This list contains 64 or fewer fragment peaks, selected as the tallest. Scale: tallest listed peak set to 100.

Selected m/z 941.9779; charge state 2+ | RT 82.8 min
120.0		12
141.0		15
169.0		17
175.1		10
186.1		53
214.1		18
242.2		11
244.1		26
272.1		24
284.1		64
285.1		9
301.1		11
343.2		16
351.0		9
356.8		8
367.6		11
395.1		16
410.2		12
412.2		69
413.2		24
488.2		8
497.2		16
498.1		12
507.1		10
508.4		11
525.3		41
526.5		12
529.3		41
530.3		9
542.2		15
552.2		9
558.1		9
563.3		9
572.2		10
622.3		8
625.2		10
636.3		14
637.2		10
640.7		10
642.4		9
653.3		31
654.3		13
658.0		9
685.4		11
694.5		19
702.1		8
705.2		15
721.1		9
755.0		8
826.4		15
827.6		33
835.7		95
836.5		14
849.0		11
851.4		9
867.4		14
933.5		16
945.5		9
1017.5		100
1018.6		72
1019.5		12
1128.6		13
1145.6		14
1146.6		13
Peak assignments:
  175.1 y1 +R
  272.1 y2 +P
  343.2 y3 +A
  529.3 y5 +GE
  642.4 y6 +L
  1017.5 y9 +PFM
  1145.6 y10 +Q
  835.7 y15^2+
  214.1 b2 +NV
  497.2 b5 +PAD
  625.2 b6 +Q
  945.5 b9-H2O
  186.1 a2
  120.0 immonium F
  530.3 y5 isotope
  1018.6 y9 isotope
  1146.6 y10 isotope
Putative peptide: NVPADQIQPFMLGEAPR
How sure: secure, 99%
Modified residues: none; Molecular formula: C83H131N23O25S; Calculated mass: 1881.9407 Da; Precursor error: +0.3 ppm; Explained intensity: 41%; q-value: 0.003; Precursor neutral mass: 1881.941 Da; Order not shown by the fragments: N1-V2, P3-D5, P9-M11, G13-E14

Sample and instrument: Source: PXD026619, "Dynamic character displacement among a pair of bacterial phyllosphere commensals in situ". Species in the dataset: Rhizobium sp. Leaf68 and Sphingomonas sp. Leaf257. Two leaf commensal bacteria, Sphingomonas Leaf257 and Rhizobium Leaf68, were recovered from Arabidopsis phyllosphere after mono- or co-colonization and their proteomes compared. Growth on agar served as a reference to in planta conditions. The aim was to test whether co-occurrence shifts proteome allocation. Proteolytic enzyme: trypsin. Fragmentation was carried out by HCD, with Orbitrap Fusion as the instrument. Fragments were measured at unit resolution, so match them within 0.5 m/z.